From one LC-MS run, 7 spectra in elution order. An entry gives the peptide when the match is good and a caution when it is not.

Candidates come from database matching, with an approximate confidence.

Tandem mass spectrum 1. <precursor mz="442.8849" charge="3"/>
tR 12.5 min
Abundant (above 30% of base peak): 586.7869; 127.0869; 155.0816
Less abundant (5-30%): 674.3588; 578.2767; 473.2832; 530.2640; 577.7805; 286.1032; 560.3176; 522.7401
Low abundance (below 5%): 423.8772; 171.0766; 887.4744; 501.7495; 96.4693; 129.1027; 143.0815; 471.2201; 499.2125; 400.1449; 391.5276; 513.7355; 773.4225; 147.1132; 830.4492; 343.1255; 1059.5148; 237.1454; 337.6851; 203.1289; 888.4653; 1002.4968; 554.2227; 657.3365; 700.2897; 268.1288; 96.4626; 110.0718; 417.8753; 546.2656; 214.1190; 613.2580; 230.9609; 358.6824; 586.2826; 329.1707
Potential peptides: {"GPP(ox)GDGGVNSP(ox)GRK": 0.75}
Assigned peaks: 586.7869 (y12²⁺), 127.0869 (a2), 155.0816 (b2), 674.3588 (y6), 578.2767 (y12-NH3²⁺), 473.2832 (y4), 530.2640 (y11²⁺), 577.7805 (y12-H2O²⁺), 286.1032 (P(ox)GD internal), 560.3176 (y5), 423.8772 (y13³⁺), 171.0766 (P(ox)G internal), 887.4744 (y9), 501.7495 (y10²⁺), 129.1027 (y1-H2O), 143.0815 (P(ox)G-CO internal), 499.2125 (P(ox)GDGGV internal), 400.1449 (P(ox)GDGG internal), 391.5276 (y12³⁺), 773.4225 (y7), 147.1132 (y1), 830.4492 (y8), 343.1255 (P(ox)GDG internal), 1059.5148 (y11), 237.1454 (y4²⁺), 337.6851 (y6²⁺), 1002.4968 (y10), 554.2227 (b7), 657.3365 (y6-NH3), 268.1288 (b3), 214.1190 (VN internal), 329.1707 (y6-NH3²⁺)

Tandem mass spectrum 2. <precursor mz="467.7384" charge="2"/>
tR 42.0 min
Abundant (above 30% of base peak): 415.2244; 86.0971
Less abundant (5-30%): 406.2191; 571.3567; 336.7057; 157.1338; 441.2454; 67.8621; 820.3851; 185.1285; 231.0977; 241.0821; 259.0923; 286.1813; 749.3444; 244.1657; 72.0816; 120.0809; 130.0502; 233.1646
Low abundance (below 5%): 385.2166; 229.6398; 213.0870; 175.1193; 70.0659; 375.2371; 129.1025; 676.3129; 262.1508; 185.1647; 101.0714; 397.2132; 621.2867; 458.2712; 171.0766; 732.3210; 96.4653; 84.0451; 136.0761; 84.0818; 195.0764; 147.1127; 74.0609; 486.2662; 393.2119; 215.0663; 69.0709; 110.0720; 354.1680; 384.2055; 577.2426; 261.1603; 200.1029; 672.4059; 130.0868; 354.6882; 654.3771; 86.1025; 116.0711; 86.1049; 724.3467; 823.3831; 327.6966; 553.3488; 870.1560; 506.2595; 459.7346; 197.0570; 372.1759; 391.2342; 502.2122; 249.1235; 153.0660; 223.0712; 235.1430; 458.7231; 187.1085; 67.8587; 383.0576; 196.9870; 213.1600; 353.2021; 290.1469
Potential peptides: {"IAQDDFPK picked at isotope +1": 0.98}
Calculated monoisotopic mass: 932.4603 Da | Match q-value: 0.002 | Protein match: threonine--tRNA ligase (WBGene00115857, A0A8R1YHT6) | Protein positions: 210-217 | Species: Pristionchus pacificus | Order not shown by the fragments: none
Assigned peaks: 86.0971 (immonium L/I), 157.1338 (a2), 820.3851 (y7), 185.1285 (b2), 749.3444 (y6), 244.1657 (y2), 120.0809 (immonium F), 70.0659 (immonium P), 129.1025 (y1-H2O), 101.0714 (immonium Q), 621.2867 (y5), 732.3210 (y6-NH3), 84.0451 (immonium Q-NH3), 84.0818 (immonium K-NH3), 147.1127 (y1), 130.0868 (y1-NH3), 506.2595 (y4), 391.2342 (y3), 458.7231 (precursor-NH3²⁺)

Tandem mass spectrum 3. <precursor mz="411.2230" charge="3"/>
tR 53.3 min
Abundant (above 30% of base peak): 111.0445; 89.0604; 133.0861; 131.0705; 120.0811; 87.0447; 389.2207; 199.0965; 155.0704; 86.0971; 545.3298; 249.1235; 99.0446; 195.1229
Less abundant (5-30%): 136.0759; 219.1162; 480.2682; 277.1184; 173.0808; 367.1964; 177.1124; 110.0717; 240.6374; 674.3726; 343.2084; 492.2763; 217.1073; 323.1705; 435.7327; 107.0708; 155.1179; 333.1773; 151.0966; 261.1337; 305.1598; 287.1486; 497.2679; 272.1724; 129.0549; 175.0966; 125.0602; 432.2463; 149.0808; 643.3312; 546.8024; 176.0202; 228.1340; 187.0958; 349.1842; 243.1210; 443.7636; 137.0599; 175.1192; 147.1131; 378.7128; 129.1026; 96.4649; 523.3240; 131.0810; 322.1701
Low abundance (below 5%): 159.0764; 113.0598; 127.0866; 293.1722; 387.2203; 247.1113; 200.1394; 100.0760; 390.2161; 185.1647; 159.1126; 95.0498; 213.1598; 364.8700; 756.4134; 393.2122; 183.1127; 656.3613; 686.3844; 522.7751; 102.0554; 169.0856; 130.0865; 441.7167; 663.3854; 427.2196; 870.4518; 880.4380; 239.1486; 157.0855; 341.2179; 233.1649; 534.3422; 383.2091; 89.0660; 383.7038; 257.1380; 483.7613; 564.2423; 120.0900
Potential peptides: {"M(ox)VLNLYHAPR picked at isotope +2": 0.95}
Calculated monoisotopic mass: 1228.6387 Da | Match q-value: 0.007 | Protein match: sphinganine-1-phosphate aldolase (WBGene00090305, A0A2A6BR12) | Protein positions: 626-635 | Species: Pristionchus pacificus | Order not shown by the fragments: M1-V2
Assigned peaks: 389.2207 (precursor-CH4SO³⁺), 86.0971 (immonium L/I), 136.0759 (immonium Y), 219.1162 (a2), 480.2682 (y4), 110.0717 (immonium H), 240.6374 (y4²⁺), 343.2084 (y3), 492.2763 (y8²⁺), 435.7327 (y7²⁺), 272.1724 (y2), 643.3312 (y5), 175.1192 (y1), 378.7128 (y6²⁺), 523.3240 (b5-CH4SO), 322.1701 (y5²⁺), 247.1113 (b2), 756.4134 (y6), 183.1127 (b2-CH4SO), 686.3844 (b6-CH4SO), 427.2196 (y7-NH3²⁺), 870.4518 (y7), 483.7613 (y8-NH3²⁺)

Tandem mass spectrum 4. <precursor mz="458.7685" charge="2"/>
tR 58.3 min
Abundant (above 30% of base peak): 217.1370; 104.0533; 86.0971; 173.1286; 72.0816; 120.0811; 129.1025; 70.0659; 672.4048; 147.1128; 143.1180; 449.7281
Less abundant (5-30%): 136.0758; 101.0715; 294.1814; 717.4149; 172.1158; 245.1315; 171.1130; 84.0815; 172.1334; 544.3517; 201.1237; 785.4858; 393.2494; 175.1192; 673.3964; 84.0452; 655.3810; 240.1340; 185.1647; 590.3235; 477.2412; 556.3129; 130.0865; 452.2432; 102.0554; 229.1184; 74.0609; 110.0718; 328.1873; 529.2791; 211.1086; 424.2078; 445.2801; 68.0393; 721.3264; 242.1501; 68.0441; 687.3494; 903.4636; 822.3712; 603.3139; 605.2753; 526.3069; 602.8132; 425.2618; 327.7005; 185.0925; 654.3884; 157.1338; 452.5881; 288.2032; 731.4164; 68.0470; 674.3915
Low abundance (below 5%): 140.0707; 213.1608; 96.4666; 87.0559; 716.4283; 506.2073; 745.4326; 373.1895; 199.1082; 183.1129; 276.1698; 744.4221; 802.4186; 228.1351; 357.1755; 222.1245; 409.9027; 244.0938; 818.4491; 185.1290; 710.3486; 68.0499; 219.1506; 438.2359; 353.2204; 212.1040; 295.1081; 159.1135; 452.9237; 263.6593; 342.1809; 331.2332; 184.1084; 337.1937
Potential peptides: {"MLQVNLAK": 0.99}
Calculated monoisotopic mass: 915.5212 Da | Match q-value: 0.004 | Order not shown by the fragments: L6-A7
Assigned peaks: 217.1370 (a2), 104.0533 (immonium M), 86.0971 (immonium L/I), 72.0816 (immonium V), 129.1025 (y1-H2O), 672.4048 (y6), 147.1128 (y1), 101.0715 (immonium Q), 245.1315 (b2), 84.0815 (immonium K-NH3), 544.3517 (y5), 201.1237 (y2-NH3), 785.4858 (y7), 393.2494 (y7²⁺), 84.0452 (immonium Q-NH3), 655.3810 (y6-NH3), 130.0865 (y1-NH3), 328.1873 (y6-NH3²⁺), 445.2801 (y4), 87.0559 (immonium N), 373.1895 (b3), 331.2332 (y3)

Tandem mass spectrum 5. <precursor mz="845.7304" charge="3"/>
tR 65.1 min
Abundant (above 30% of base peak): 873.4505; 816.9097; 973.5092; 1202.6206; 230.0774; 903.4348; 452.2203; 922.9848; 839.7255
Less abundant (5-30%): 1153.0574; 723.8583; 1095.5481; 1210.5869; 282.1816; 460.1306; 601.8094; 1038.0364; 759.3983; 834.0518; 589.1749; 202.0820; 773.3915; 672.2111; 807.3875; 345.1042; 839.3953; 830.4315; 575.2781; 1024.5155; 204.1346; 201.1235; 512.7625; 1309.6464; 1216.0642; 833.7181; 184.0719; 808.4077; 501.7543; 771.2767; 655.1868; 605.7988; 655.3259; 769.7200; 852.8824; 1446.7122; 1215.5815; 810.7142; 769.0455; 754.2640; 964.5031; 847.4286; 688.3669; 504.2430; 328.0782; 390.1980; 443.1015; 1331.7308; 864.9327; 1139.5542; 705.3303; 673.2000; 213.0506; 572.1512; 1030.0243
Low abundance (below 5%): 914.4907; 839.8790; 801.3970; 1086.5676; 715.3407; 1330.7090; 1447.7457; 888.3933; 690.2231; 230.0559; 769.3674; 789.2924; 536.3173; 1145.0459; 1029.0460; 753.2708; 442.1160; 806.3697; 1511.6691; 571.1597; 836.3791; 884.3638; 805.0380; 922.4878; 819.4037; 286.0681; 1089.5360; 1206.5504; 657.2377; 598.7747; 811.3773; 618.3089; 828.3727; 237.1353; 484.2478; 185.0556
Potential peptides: {"NDDDETVLSVHVADGHAAIANGEGK picked at isotope +1": 0.99}
Calculated monoisotopic mass: 2533.1681 Da | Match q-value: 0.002 | Protein match: Uncharacterized protein (WBGene00104946, A0A8R1YFW3) | Protein positions: 3105-3129 | Species: Pristionchus pacificus | Order not shown by the fragments: G22-E23, G24-K25
Assigned peaks: 873.4505 (y18²⁺), 816.9097 (y17²⁺), 973.5092 (y20²⁺), 230.0774 (b2), 922.9848 (y19²⁺), 839.7255 (precursor-NH3³⁺), 1153.0574 (y23²⁺), 723.8583 (y15²⁺), 1095.5481 (y22²⁺), 1210.5869 (y13), 460.1306 (b4), 1038.0364 (y21²⁺), 759.3983 (y8), 589.1749 (b5), 202.0820 (a2), 773.3915 (y16²⁺), 672.2111 (b6-H2O), 807.3875 (y24³⁺), 345.1042 (b3), 839.3953 (precursor-H2O³⁺), 830.4315 (y9), 575.2781 (y6), 1024.5155 (y11), 204.1346 (y2), 201.1235 (TV internal), 512.7625 (y11²⁺), 1309.6464 (y14), 771.2767 (b7-H2O), 605.7988 (y13²⁺), 655.3259 (y14²⁺), 852.8824 (b16²⁺), 1446.7122 (y15), 769.0455 (y23³⁺), 964.5031 (y20-H2O²⁺), 688.3669 (y7), 504.2430 (y5), 328.0782 (b3-NH3), 390.1980 (y4), 443.1015 (b4-NH3), 864.9327 (y18-NH3²⁺), 1139.5542 (y12), 673.2000 (b6-NH3), 213.0506 (b2-NH3), 572.1512 (b5-NH3), 715.3407 (y15-NH3²⁺), 888.3933 (b17²⁺), 690.2231 (b6), 789.2924 (b7), 442.1160 (b4-H2O), 571.1597 (b5-H2O), 884.3638 (b8-H2O), 237.1353 (VH internal), 484.2478 (y10²⁺)

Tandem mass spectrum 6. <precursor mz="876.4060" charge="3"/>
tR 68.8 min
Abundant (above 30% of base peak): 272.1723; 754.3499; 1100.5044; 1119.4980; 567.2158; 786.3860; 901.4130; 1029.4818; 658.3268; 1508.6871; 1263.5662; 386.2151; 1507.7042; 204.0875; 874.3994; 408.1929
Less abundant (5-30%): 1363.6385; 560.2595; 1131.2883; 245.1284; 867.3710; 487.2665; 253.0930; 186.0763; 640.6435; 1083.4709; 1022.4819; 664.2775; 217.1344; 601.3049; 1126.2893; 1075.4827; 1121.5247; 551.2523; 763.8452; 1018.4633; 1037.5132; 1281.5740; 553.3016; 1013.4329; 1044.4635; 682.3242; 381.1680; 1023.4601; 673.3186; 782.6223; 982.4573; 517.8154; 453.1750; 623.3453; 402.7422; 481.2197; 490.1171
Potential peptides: {"DHAENPPLSGTPFYAQDQGNTNPR picked at isotope +1": 0.99}
Calculated monoisotopic mass: 2625.1844 Da | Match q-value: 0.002 | Protein match: Sec-24.1 (WBGene00103135, A0A2A6BEM5) | Protein positions: 374-397 | Species: Pristionchus pacificus | Order not shown by the fragments: D1-H2, A3-E4, P12-F13, P23-R24
Assigned peaks: 272.1723 (y2), 754.3499 (y13²⁺), 1100.5044 (y10), 1119.4980 (b11), 567.2158 (b5), 786.3860 (y7), 901.4130 (y8), 1029.4818 (y9), 658.3268 (y6), 1508.6871 (b14-H2O), 1263.5662 (y11), 386.2151 (y3), 1507.7042 (y13), 874.3994 (b8), 408.1929 (PFY internal), 1363.6385 (b13), 560.2595 (b11²⁺), 245.1284 (PF internal), 487.2665 (y4), 253.0930 (b2), 1083.4709 (y10-NH3), 664.2775 (b6), 217.1344 (PF-CO internal), 601.3049 (y5), 551.2523 (b11-H2O²⁺), 763.8452 (b14²⁺), 1018.4633 (b10), 553.3016 (PPLSGT internal), 1013.4329 (b19²⁺), 682.3242 (b13²⁺), 381.1680 (b7²⁺), 673.3186 (b13-H2O²⁺), 453.1750 (b4), 481.2197 (b9²⁺)

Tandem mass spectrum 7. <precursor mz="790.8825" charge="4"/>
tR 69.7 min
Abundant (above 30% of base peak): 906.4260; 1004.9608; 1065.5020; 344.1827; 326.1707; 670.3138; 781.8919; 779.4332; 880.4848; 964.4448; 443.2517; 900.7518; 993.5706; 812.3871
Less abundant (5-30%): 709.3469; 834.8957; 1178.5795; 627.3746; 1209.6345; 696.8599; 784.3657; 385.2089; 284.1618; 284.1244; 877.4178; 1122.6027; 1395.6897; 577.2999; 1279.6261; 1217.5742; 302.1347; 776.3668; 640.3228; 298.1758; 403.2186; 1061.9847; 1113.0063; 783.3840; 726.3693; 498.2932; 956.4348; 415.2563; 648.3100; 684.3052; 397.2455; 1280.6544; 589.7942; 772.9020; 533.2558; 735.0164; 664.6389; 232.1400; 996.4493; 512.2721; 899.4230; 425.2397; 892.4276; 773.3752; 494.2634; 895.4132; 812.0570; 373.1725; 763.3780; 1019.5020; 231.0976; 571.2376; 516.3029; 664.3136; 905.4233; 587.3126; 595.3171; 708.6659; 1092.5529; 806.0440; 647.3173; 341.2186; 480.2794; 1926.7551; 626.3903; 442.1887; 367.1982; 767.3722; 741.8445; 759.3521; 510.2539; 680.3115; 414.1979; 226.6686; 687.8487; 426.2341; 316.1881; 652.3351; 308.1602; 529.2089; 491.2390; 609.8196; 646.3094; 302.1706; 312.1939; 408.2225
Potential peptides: {"ETIVPGEPLTNPNETSTC(cam)TVHVVGEHEGR picked at isotope +1": 0.99}
Calculated monoisotopic mass: 3158.4939 Da | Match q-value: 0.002 | Protein match: peptidylprolyl isomerase (WBGene00091626, A0A2A6C101) | Protein positions: 139-167 | Species: Pristionchus pacificus | Order not shown by the fragments: E1-T2, P5-E7, P8-T10, S16-V20, H21-V22, G24-E27, G28-R29
Assigned peaks: 906.4260 (y25³⁺), 1004.9608 (y18²⁺), 344.1827 (b3), 326.1707 (b3-H2O), 670.3138 (y18³⁺), 443.2517 (b4), 812.3871 (y22³⁺ isotope), 834.8957 (y15²⁺), 784.3657 (y14²⁺), 385.2089 (VVGE internal), 284.1244 (PGE internal), 1217.5742 (y22²⁺), 1061.9847 (y19²⁺), 783.3840 (y7), 726.3693 (b7), 956.4348 (y17²⁺), 415.2563 (a4), 684.3052 (y6), 232.1400 (y2), 996.4493 (y18-NH3²⁺), 899.4230 (y16²⁺), 425.2397 (b4-H2O), 494.2634 (PGEPL internal), 812.0570 (y22³⁺), 1019.5020 (y9), 231.0976 (b2), 510.2539 (y9²⁺), 426.2341 (PLTN internal), 316.1881 (a3), 312.1939 (PLT internal)

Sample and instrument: Species listed for the study: Caenorhabditis briggsae and Pristionchus pacificus. The study tests whether the nematode GTSF-1 binds the RNA-dependent RNA polymerase RRF-3, rather than PIWI, across nematode species, and maps the binding domain. Immunoprecipitation with mass spectrometry of GTSF-1 from gravid adult lysates of C. briggsae and P. pacificus was compared with rabbit IgG control pull-downs or gtsf-1 deletion animals, with 4 biological replicates. Sample conditions: material: whole animals (gravid adults); genotype: wild type; treatment: IgG control (rabbit IgG); time: adult; extract: immunoprecipitation. Proteins were cut into peptides with trypsin. Instrument: Q Exactive Plus, HCD.